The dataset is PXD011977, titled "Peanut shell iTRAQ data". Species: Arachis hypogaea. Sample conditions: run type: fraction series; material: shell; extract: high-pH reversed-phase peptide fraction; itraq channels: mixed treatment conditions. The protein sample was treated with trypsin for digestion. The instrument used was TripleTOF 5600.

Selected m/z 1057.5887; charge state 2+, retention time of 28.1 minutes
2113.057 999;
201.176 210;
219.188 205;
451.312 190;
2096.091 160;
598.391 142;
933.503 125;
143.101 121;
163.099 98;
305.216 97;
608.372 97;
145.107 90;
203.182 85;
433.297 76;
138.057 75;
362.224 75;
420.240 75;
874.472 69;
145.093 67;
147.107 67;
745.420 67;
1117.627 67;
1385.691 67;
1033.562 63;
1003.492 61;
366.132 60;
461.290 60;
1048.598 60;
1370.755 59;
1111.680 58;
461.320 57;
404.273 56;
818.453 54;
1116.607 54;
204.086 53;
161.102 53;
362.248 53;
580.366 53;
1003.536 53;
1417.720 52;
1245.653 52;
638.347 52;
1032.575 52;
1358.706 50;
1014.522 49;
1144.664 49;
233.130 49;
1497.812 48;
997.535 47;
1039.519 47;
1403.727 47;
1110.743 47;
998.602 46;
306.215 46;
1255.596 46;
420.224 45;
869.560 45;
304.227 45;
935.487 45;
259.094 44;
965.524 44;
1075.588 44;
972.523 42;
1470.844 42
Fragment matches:
mz,ion
451.312,y1
598.391,y2
869.560,y5
998.602,y6
1111.680,y7
608.372,b3
745.420,b4
874.472,b5
1003.536,b6
1116.607,b7
1245.653,b8
1403.727,b10
818.453,y11-H2O++
1385.691,b10-H2O
580.366,a3
1048.598,parent-H2O++
305.216,intact tag
Peptide call: [+304.2054]-GVFHEELEGTIFK[+304.2054], 99%
Modifications: an iTRAQ 8-plex tag on the N-terminus and an iTRAQ 8-plex tag on K13
Formula: C84[13C]14H152N22[15N]2O27
Calculated monoisotopic mass: 2113.1669 Da
Bond coverage: 9 of 12
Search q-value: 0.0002
Precursor neutral mass: 2113.163 Da
Residues whose order the peaks leave open: G1-F3, G9-T10